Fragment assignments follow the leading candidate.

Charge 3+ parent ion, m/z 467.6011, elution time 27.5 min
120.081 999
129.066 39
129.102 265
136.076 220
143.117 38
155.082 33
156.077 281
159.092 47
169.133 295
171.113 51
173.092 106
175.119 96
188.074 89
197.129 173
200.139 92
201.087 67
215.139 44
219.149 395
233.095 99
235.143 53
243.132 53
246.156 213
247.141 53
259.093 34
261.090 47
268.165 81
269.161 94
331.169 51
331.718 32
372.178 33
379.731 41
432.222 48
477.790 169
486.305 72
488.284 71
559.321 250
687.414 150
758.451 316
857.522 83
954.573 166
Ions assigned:
y1 +R	175.119
y2 +A	246.156
y4 +IE	488.284
y5 +A	559.321
y6 +K	687.414
y7 +A	758.451
y7^2	379.731
y8 +V	857.522
y9 +P	954.573
y9^2	477.790
b2 +FV	247.141
a2	219.149
VA-CO internal	143.117
PV-CO internal	169.133
VA internal	171.113
AE-CO internal	173.092
PV internal	197.129
AK internal	200.139
AE internal	201.087
IE-CO internal	215.139
IE internal	243.132
PVA internal	268.165
immonium F	120.081
Peptide: FVAEPVAKAIEAR, 0.99
Mods: none
Chemical formula: C64H105N17O18
Calculated mass: 1399.7823 Da
Share of listed intensity explained: 72%
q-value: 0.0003
Observed mass: 1399.781 Da

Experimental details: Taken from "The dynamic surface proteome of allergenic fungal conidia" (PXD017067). The proteins had been digested by trypsin. Spectra from Q Exactive.